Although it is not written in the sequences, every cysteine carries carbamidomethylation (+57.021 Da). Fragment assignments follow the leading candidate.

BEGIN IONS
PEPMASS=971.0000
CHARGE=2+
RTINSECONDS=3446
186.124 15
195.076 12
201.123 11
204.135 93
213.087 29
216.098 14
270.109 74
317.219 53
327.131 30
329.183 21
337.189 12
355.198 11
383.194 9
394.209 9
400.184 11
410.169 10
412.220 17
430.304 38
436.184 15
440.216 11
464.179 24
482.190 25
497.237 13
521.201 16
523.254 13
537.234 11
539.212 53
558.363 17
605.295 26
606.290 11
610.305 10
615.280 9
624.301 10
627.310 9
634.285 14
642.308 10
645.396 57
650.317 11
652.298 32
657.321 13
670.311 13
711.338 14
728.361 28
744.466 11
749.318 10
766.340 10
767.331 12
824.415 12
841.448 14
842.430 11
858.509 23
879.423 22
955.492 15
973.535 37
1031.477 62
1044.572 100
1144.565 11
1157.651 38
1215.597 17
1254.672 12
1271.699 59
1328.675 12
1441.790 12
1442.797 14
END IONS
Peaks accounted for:
| m/z | ion |
|---|---|
| 204.135 | y2 +GK |
| 317.219 | y3 +I |
| 430.304 | y4 +L |
| 558.363 | y5 +Q |
| 645.396 | y6 +S |
| 744.466 | y7 +V |
| 858.509 | y8 +N |
| 973.535 | y9 +D |
| 1044.572 | y10 +A |
| 1157.651 | y11 +I |
| 1271.699 | y12 +N |
| 670.311 | b7 |
| 186.124 | y2-H2O |
| 1254.672 | y12-NH3 |
| 213.087 | b2-H2O |
| 270.109 | b3-H2O |
| 482.190 | b5-H2O |
| 539.212 | b6-H2O |
| 652.298 | b7-H2O |
| 766.340 | b8-H2O |
| 767.331 | b8-NH3 |
| 879.423 | b9-H2O |
| 642.308 | a7 |
| 216.098 | int SQ |
| 327.131 | int GPDG |
| 329.183 | int SQL |
| 383.194 | int PDGL |
| 400.184 | int DGLN |
| 497.237 | int PDGLN |
Top candidate: ETGPDGLNIADNVSQLIGK (confidence 99%)
Chemical formula: C82H137N23O31
Calculated mass: 1939.9851 Da
Error: +0.2 ppm
Intensity explained: 64%
Backbone bonds with an ion: 11 of 18
Neutral mass: 1939.985 Da
Order not shown by the fragments: E1-L7, G18-K19

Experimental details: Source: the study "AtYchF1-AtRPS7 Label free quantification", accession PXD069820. Taxonomy: Arabidopsis thaliana. The protease used was trypsin. Fragmentation was carried out by HCD, with Orbitrap Fusion Lumos as the instrument.